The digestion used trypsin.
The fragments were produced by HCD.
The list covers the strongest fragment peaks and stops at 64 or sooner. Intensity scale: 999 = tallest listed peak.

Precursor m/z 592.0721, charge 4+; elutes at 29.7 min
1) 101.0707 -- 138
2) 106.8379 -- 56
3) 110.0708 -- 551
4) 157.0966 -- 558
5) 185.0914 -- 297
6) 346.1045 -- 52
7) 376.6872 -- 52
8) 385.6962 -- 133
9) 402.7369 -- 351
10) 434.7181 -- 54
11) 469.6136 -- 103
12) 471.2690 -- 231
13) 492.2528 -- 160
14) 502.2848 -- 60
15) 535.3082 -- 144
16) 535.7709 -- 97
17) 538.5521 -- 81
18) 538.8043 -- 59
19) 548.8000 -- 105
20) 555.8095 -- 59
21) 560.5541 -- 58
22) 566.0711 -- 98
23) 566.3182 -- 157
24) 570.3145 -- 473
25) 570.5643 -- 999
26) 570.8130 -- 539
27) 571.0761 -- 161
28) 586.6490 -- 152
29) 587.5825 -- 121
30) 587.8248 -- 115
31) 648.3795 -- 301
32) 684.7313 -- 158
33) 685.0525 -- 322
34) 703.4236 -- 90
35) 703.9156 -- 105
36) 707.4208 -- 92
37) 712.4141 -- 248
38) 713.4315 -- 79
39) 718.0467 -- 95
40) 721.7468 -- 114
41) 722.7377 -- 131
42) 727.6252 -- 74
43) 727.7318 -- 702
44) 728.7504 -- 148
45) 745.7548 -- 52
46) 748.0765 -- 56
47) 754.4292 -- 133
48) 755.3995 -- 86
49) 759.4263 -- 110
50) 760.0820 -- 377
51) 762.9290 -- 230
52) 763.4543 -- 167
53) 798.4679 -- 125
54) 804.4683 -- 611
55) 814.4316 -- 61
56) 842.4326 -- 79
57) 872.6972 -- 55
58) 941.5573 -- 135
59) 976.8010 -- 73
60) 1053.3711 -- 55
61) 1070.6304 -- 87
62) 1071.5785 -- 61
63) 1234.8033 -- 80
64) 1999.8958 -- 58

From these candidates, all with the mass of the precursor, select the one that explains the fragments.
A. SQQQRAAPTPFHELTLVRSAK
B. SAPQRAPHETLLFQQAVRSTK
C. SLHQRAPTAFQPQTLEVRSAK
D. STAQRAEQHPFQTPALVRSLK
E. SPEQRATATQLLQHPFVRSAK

Answer: E

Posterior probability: 0.99
Peak labels: 101.07 (imm Q) | 110.07 (imm H) | 157.10 (a2) | 185.09 (b2) | 376.69 (b7-H2O++) | 385.70 (b7++) | 402.74 (y7++) | 471.27 (y8++) | 535.31 (y9++) | 535.77 (b10++) | 566.32 (y15+++) | 570.31 (y20++++) | 570.56 (y20++++ isotope) | 570.81 (y20++++ 2nd isotope) | 587.58 (prec-H2O++++) | 587.82 (prec-NH3++++) | 648.38 (y11++) | 684.73 (y18+++) | 707.42 (y6) | 712.41 (y12++) | 727.73 (y19+++) | 754.43 (y13-NH3++) | 760.08 (y20+++) | 762.93 (y13++) | 798.47 (y14++) | 804.47 (y7)